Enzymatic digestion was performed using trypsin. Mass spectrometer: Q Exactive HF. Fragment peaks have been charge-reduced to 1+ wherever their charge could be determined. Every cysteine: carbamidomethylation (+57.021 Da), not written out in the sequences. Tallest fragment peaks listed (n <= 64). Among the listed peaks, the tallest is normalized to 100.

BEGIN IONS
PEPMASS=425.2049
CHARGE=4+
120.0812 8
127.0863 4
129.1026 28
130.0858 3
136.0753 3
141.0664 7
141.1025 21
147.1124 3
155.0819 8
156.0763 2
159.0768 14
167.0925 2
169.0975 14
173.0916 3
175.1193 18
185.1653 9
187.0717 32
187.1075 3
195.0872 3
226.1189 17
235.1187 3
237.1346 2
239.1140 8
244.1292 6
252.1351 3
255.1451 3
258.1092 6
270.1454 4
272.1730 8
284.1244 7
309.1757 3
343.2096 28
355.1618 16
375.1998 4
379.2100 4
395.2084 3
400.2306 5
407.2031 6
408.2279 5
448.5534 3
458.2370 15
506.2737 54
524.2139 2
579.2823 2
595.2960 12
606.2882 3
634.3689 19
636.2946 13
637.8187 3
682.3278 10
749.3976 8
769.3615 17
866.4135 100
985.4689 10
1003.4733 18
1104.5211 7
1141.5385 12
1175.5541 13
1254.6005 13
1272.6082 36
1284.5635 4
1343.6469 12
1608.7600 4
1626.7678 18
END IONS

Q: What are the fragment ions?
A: 175.1193: y1, 272.1730: y2, 343.2096: y3, 458.2370: y4, 595.2960: y5, 682.3278: y6, 769.3615: y7, 866.4135: y8, 1003.4733: y9, 1104.5211: y10, 1175.5541: y11, 1272.6082: y12, 1343.6469: y13, 448.5534: y13+++, 1626.7678: y16, 169.0975: b2, 226.1189: b3, 355.1618: b4, 255.1451: y2-NH3, 985.4689: y9-H2O, 579.2823: y11-H2O++, 1254.6005: y12-H2O, 1608.7600: y16-H2O, 141.1025: a2, 127.0863: int. PG-CO, 155.0819: int. PG, 159.0768: int. GE-CO, 173.0916: int. AT, 187.0717: int. GE, 235.1187: int. HP, 239.1140: int. TH, 252.1351: int. PAT-H2O, 258.1092: int. GEA, 270.1454: int. PAT, 284.1244: int. PGE, 407.2031: int. PATH, 524.2139: int. PSSHD

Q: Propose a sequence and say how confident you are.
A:
1. APGEAPATHPSSHDAPR | high

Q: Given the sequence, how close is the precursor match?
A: m/z (calc) = 425.2052; error = -0.7 ppm.